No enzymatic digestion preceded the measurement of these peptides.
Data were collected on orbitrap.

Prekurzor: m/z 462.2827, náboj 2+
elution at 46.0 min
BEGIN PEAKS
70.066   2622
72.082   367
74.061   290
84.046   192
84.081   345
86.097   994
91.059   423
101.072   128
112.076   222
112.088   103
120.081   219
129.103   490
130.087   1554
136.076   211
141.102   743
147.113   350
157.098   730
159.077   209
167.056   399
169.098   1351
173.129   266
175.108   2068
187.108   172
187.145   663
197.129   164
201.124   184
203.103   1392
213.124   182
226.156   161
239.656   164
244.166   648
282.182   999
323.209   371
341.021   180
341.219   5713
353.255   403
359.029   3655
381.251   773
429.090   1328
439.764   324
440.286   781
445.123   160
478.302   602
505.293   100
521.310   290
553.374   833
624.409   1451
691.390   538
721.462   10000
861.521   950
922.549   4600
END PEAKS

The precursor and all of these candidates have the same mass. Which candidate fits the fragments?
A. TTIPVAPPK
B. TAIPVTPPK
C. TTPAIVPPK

Chosen: C (TTPAIVPPK). Match counts for b and y ions: 5 for A, 3 for B and 8 for C.

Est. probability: 99%
Annotated peaks: y7 = 721.462; y3 = 341.219; imm P = 70.066; a2 = 175.108; y1-NH3 = 130.087; y6 = 624.409; b2 = 203.103; int PA = 169.098; int PAI = 282.182; imm L/I = 86.097; y5 = 553.374; y4 = 440.286; int PAIV = 381.251; int PA-CO = 141.102; y2 = 244.166; int PAIVP = 478.302; y1-H2O = 129.103; y3-H2O = 323.209; imm V = 72.082; y1 = 147.113; imm K-NH3 = 84.081; a1 = 74.061; int VP = 197.129; y2-H2O = 226.156